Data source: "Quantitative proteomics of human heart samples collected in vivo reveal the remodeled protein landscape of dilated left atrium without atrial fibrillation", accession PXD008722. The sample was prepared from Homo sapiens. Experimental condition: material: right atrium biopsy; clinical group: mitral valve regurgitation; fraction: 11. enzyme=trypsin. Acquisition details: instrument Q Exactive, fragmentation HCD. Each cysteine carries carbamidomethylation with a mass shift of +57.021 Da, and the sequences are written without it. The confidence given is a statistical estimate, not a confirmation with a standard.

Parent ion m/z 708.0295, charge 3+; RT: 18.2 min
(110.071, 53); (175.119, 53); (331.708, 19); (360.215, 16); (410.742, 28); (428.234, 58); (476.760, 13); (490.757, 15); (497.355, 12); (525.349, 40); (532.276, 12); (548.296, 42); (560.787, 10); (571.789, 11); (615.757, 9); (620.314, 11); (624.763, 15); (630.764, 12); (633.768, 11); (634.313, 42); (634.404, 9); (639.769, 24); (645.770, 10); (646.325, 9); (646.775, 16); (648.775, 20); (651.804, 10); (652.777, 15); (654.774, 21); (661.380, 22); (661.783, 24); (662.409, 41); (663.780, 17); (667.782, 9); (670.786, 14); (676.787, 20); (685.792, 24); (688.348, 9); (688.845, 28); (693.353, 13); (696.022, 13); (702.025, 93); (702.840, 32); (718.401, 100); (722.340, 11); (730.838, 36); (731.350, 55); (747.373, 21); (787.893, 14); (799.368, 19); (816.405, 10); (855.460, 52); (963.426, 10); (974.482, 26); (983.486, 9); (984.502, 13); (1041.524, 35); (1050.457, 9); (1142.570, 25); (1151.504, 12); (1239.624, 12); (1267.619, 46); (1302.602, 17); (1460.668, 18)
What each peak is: 175.119: y1, 548.296: y5, 661.380: y6, 718.401: y7, 855.460: y8, 428.234: y8++, 984.502: y9, 1041.524: y10, 1142.570: y11, 571.789: y11++, 1302.602: y12, 651.804: y12++, 1460.668: y14, 730.838: y14++, 799.368: y15++, 983.486: y19++, 525.349: b5, 662.409: b6, 331.708: b6++, 360.215: b7++, 410.742: b8++, 490.757: b9++, 1267.619: b12, 634.313: b12++, 702.840: b13++, 731.350: b14++, 787.893: b15++, 816.405: b16++, 974.482: b19++, 532.276: b10-H2O++, 560.787: b11-H2O++, 722.340: b14-H2O++, 497.355: a5, 1239.624: a12, 702.025: prec-H2O+++, 110.071: immonium H
Ranked matches:
1. RALALHGTCTGEHGIGMGKR, confident, 99%
Modifications: only the fixed ones
Intensity explained: 73%
Backbone bonds with an ion: 14 of 19
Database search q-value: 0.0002
Organism: Homo sapiens
Neutral mass: 2121.067 Da
Order taken from the database: A2-L5, M17-K19